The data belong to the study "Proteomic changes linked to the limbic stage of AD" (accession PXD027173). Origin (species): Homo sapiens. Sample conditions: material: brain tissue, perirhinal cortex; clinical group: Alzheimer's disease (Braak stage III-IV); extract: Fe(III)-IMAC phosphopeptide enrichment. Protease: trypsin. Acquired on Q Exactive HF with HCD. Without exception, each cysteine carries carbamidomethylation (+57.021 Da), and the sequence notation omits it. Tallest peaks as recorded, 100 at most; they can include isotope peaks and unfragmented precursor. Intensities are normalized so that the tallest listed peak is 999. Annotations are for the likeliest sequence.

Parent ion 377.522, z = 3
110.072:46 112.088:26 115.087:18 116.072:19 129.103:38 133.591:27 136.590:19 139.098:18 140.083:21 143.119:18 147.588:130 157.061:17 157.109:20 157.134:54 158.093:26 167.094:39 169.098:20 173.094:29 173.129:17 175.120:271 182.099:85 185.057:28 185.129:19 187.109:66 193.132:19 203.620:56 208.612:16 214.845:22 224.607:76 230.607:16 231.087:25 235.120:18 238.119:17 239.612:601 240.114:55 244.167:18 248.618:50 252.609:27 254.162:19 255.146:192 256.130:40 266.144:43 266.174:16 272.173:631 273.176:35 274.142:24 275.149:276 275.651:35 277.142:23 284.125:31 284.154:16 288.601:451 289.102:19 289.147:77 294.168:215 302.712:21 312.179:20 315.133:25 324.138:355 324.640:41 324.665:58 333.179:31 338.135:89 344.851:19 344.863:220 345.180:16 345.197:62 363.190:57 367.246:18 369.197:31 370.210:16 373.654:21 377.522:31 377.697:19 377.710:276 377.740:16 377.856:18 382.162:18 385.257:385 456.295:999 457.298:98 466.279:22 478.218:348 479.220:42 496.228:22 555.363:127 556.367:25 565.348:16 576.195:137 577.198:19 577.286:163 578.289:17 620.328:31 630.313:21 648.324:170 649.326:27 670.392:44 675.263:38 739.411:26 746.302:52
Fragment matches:
175.120: y1 +R
272.173: y2 +P
136.590: y2(2+)
385.257: y3 +L
193.132: y3(2+)
456.295: y4 +A
555.363: y5 +V
670.392: y6 +D
294.168: b2 +RH
147.588: b2(2+)
231.087: b3(2+) +S(+79.97)
576.195: b4 +D
288.601: b4(2+)
675.263: b5 +V
338.135: b5(2+)
746.302: b6 +A
373.654: b6(2+)
157.109: y1-H2O
158.093: y1-NH3
254.162: y2-H2O
255.146: y2-NH3
367.246: y3-H2O
739.411: y7-H3PO4
370.210: y7-H3PO4(2+)
277.142: b2-NH3
363.190: b3-H3PO4
182.099: b3-H3PO4(2+)
478.218: b4-H3PO4
239.612: b4-H3PO4(2+)
577.286: b5-H3PO4
289.147: b5-H3PO4(2+)
648.324: b6-H3PO4
324.665: b6-H3PO4(2+)
266.174: a2
344.863: p-H3PO4(3+)
377.522: p(3+)
157.134: AL-CO internal
185.129: AL internal
110.072: imm. H
112.088: imm. R-NH3
240.114: b4-H3PO4(2+) iso1
273.176: y2 iso1
289.102: b4(2+) iso1
345.197: p-H3PO4(3+) iso1
457.298: y4 iso1
479.220: b4-H3PO4 iso1
556.367: y5 iso1
577.198: b4 iso1
578.289: b5-H3PO4 iso1
649.326: b6-H3PO4 iso1
Candidate peptides:
#1 RHS(+79.97)DVALPR, very high, 99%
Theoretical neutral mass: 1129.5394 Da
Share of listed intensity explained: 75%
Bond coverage: 7 of 8
Protein: Regulating synaptic membrane exocytosis protein 1 (RIMS1, Q86UR5)
Position in protein: 389-397
Protein's organism: Homo sapiens
Residues whose order the peaks leave open: R1-H2